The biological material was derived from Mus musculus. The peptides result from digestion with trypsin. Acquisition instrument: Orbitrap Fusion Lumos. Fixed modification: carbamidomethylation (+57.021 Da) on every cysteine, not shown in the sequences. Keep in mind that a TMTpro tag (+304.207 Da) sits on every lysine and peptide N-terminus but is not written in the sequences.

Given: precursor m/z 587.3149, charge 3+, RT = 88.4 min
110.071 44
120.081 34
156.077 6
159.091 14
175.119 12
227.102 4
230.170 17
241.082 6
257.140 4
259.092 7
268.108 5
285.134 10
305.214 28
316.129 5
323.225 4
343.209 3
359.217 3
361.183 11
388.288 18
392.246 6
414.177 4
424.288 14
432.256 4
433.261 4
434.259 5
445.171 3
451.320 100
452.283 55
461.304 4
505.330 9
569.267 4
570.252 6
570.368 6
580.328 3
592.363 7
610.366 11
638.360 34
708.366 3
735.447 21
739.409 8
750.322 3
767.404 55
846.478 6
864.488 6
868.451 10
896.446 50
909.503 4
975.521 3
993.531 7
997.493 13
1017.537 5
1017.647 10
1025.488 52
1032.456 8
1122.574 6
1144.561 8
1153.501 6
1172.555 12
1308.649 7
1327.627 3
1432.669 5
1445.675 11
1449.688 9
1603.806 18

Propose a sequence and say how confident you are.
FWEEEFHK (almost certain)

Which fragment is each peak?
110.071 H immonium
120.081 F immonium
159.091 W immonium
241.082 internal-EE-H2O
257.140 internal-FH-CO
259.092 internal-EE
285.134 internal-FH
305.214 cleaved tag
316.129 internal-WE
414.177 internal-EFH
424.288 a1
445.171 internal-WEE
451.320 y1
452.283 b1
570.368 y2-H2O
610.366 a2
638.360 b2
735.447 y3
739.409 a3
767.404 b3
846.478 y4-H2O
864.488 y4
868.451 a4
896.446 b4
975.521 y5-H2O
993.531 y5
997.493 a5
1025.488 b5
1122.574 y6
1144.561 a6
1172.555 b6
1308.649 y7